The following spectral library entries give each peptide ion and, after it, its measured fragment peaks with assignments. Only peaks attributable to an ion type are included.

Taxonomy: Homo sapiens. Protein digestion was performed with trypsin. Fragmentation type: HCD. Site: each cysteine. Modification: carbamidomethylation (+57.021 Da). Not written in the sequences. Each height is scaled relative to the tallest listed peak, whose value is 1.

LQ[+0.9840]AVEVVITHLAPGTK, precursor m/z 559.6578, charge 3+
<peaks>
102.056 : 0.164 "immonium E";
110.072 : 0.128 "immonium H";
147.113 : 0.104 "y1";
215.140 : 1.000 "a2";
243.134 : 0.759 "b2";
300.156 : 0.367 "internal-Q[+0.9840]AV";
314.172 : 0.272 "b3";
328.187 : 0.174 "internal-VEV";
399.224 : 0.237 "internal-AVEV";
402.235 : 0.728 "y4";
412.735 : 0.107 "y8++";
469.278 : 0.131 "y9++";
473.273 : 0.236 "y5";
518.812 : 0.153 "y10++";
568.346 : 0.151 "y11++";
586.357 : 0.188 "y6";
623.859 : 0.090 "y12-H2O++";
632.867 : 0.201 "y12++";
682.403 : 0.097 "y13++";
717.920 : 0.125 "y14++";
723.414 : 0.206 "y7";
824.463 : 0.525 "y8";
937.548 : 0.507 "y9";
1036.616 : 0.457 "y10";
1135.687 : 0.152 "y11";
1264.731 : 0.132 "y12"
</peaks>
Confidence in the match: 0.99

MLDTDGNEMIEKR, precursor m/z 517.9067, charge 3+
<peaks>
158.092 : 0.052 "y1-NH3";
172.071 : 0.047 "internal-GN";
175.118 : 0.762 "y1";
189.087 : 0.185 "internal-DT-CO";
199.071 : 0.180 "internal-DT-H2O";
201.123 : 0.082 "internal-LD-CO";
217.081 : 0.186 "internal-DT";
217.136 : 1.000 "a2";
229.117 : 0.077 "internal-LD";
244.091 : 0.042 "internal-NE";
245.130 : 0.059 "b2";
274.102 : 0.076 "internal-TDG";
286.187 : 0.054 "y2-NH3";
303.213 : 0.442 "y2";
432.255 : 0.269 "y3";
545.341 : 0.336 "y4";
676.380 : 0.353 "y5";
787.406 : 0.059 "y6-H2O";
805.421 : 0.194 "y6";
976.489 : 0.255 "y8";
1091.519 : 0.178 "y9"
</peaks>
Confidence in the match: 0.99